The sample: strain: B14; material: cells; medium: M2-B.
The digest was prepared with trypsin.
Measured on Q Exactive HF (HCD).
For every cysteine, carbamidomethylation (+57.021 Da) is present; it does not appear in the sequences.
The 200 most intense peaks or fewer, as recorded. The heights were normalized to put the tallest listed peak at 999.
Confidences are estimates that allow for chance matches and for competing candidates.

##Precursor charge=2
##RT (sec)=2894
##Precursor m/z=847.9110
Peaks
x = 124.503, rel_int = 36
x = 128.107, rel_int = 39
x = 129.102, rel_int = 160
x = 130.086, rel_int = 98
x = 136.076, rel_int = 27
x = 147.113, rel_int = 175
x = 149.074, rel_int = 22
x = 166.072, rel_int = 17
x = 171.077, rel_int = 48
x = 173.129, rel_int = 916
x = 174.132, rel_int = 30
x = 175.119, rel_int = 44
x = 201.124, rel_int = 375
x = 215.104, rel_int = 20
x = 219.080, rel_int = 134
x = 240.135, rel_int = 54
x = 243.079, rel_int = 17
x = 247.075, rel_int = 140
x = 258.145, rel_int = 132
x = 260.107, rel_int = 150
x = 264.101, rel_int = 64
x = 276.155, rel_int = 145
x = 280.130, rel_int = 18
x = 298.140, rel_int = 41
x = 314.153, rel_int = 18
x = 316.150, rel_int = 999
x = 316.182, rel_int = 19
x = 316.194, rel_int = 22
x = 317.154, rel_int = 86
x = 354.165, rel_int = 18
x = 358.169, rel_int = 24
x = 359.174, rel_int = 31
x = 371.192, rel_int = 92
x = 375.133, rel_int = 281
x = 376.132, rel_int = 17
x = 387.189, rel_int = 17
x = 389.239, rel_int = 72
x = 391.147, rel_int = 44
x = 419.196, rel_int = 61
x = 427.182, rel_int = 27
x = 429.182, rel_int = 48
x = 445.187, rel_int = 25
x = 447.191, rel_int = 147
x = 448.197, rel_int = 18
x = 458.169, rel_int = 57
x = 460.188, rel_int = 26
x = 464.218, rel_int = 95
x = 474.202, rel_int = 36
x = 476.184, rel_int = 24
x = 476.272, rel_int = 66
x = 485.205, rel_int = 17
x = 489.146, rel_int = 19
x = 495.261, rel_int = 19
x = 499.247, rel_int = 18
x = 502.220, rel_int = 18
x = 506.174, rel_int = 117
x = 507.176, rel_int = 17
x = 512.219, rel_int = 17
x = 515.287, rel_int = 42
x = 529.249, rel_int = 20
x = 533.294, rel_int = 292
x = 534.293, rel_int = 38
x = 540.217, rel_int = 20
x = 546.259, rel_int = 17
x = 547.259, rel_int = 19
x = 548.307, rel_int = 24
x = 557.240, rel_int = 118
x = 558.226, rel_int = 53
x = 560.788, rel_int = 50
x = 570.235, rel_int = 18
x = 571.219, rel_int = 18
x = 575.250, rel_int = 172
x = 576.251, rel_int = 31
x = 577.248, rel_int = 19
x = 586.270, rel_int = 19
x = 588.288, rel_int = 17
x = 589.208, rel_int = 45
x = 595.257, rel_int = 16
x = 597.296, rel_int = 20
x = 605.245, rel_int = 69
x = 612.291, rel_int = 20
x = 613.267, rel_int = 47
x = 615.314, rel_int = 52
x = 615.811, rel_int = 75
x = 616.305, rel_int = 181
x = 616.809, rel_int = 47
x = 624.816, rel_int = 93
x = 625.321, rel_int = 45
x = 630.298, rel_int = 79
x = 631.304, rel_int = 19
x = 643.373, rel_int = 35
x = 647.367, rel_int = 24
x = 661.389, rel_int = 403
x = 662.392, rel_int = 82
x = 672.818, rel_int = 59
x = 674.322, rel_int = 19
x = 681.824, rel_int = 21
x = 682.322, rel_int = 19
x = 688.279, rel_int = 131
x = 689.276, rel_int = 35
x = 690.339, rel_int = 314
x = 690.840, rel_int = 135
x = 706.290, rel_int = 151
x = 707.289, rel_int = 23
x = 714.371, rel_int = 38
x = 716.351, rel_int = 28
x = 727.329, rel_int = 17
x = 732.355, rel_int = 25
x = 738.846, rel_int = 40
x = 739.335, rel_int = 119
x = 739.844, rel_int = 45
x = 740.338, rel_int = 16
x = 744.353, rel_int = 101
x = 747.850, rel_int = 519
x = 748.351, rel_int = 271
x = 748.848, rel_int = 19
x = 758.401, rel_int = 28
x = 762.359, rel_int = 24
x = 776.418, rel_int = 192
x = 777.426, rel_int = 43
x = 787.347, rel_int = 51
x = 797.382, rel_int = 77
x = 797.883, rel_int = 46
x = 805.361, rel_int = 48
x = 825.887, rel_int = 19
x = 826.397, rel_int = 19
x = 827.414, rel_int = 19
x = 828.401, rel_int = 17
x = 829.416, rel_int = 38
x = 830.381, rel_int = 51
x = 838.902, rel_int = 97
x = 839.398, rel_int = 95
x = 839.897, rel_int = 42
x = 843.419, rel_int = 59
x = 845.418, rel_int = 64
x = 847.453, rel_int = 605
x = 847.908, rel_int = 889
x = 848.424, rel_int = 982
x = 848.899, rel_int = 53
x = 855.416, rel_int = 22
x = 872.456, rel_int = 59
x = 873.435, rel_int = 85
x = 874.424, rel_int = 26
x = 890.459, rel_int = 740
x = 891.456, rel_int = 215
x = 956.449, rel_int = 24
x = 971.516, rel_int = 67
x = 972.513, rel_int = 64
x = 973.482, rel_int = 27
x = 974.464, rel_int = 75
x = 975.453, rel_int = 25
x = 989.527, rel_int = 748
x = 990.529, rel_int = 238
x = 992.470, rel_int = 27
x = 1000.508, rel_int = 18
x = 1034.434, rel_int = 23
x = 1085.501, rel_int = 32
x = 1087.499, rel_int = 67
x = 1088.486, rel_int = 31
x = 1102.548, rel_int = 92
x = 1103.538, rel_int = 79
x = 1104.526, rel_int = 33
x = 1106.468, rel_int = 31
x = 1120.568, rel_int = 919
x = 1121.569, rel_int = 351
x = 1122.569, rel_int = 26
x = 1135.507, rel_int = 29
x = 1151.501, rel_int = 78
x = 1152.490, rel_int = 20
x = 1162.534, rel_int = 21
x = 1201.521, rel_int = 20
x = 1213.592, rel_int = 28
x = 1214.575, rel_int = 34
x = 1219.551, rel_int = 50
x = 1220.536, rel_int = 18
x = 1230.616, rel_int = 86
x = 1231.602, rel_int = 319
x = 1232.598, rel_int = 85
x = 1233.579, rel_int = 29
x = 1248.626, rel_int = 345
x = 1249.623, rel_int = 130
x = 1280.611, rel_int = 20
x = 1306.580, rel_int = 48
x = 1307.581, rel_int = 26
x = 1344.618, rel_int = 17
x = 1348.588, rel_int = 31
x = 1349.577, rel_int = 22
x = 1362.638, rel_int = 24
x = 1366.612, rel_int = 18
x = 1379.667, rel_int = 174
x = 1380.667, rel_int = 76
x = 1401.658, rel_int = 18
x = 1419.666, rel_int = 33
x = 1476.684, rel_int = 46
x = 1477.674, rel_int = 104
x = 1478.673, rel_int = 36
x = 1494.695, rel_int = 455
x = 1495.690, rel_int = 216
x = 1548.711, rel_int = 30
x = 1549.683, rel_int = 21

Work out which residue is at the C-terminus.
Lysine (K)

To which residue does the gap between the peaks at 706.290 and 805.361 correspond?
Difference 99.071, in line with valine (V) (residue mass 99.068).

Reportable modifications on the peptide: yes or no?
No, none.

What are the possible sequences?
TVDMQMVNDKGSLEK
Probability: 99%

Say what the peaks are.
129.102 y(1)-H2O, 130.086 y(1)-NH3, 147.113 y(1), 173.129 a(2), 174.132 a(2) M+1, 201.124 b(2), 215.104 int(VD), 219.080 int(DM-CO), 247.075 int(DM), 258.145 y(2)-H2O, 260.107 int(MQ), 276.155 y(2), 298.140 b(3)-H2O, 316.150 b(3), 317.154 b(3) M+1, 359.174 int(QMV), 375.133 int(DMQ), 387.189 int(GSLE), 389.239 y(3), 391.147 int(MQM), 419.196 a(4), 429.182 b(4)-H2O, 447.191 b(4), 448.197 b(4) M+1, 460.188 int(MVND), 474.202 int(VDMQ), 476.272 y(4), 506.174 int(DMQM), 507.176 int(DMQM) M+1, 515.287 y(5)-H2O, 533.294 y(5), 534.293 y(5) M+1, 547.259 a(5), 557.240 b(5)-H2O, 558.226 b(5)-NH3, 560.788 y(10) 2+, 575.250 b(5), 576.251 b(5) M+1, 615.811 y(11)-H2O 2+, 616.305 y(11)-NH3 2+, 616.809 y(11)-NH3 2+ M+1, 624.816 y(11) 2+, 625.321 y(11) 2+ M+1, 643.373 y(6)-H2O, 661.389 y(6), 662.392 y(6) M+1, 681.824 y(12)-NH3 2+, 682.322 y(12)-NH3 2+ M+1, 688.279 b(6)-H2O, 690.339 y(12) 2+, 690.840 y(12) 2+ M+1, 706.290 b(6), 707.289 b(6) M+1, 738.846 y(13)-H2O 2+, 739.335 y(13)-NH3 2+, 747.850 y(13) 2+, 748.351 y(13) 2+ M+1, 748.848 y(13) 2+ M+2, 758.401 y(7)-H2O, 776.418 y(7), 777.426 y(7) M+1, 787.347 b(7)-H2O, 797.382 y(14) 2+, 797.883 y(14) 2+ M+1, 805.361 b(7), 838.902 precursor-H2O 2+, 839.398 precursor-H2O 2+ M+1, 839.897 precursor-H2O 2+ M+2, 847.908 precursor 2+, 872.456 y(8)-H2O, 873.435 y(8)-NH3, 890.459 y(8), 891.456 y(8) M+1, 971.516 y(9)-H2O, 972.513 y(9)-H2O M+1, 989.527 y(9), 990.529 y(9) M+1, 1034.434 b(9), 1102.548 y(10)-H2O, 1120.568 y(10), 1121.569 y(10) M+1, 1122.569 y(10) M+2, 1162.534 b(10), 1219.551 b(11), 1230.616 y(11)-H2O, 1231.602 y(11)-NH3, 1232.598 y(11)-NH3 M+1, 1248.626 y(11), 1249.623 y(11) M+1, 1306.580 b(12), 1307.581 b(12) M+1, 1362.638 y(12)-NH3, 1379.667 y(12), 1380.667 y(12) M+1, 1401.658 b(13)-H2O, 1419.666 b(13), 1476.684 y(13)-H2O, 1477.674 y(13)-NH3, 1478.673 y(13)-NH3 M+1, 1494.695 y(13), 1495.690 y(13) M+1, 1548.711 b(14)

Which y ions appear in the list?
y1, y2, y3, y4, y5, y6, y7, y8, y9, y10, y11, y12, y13 and y14.

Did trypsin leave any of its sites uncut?
1 left uncut: after K10.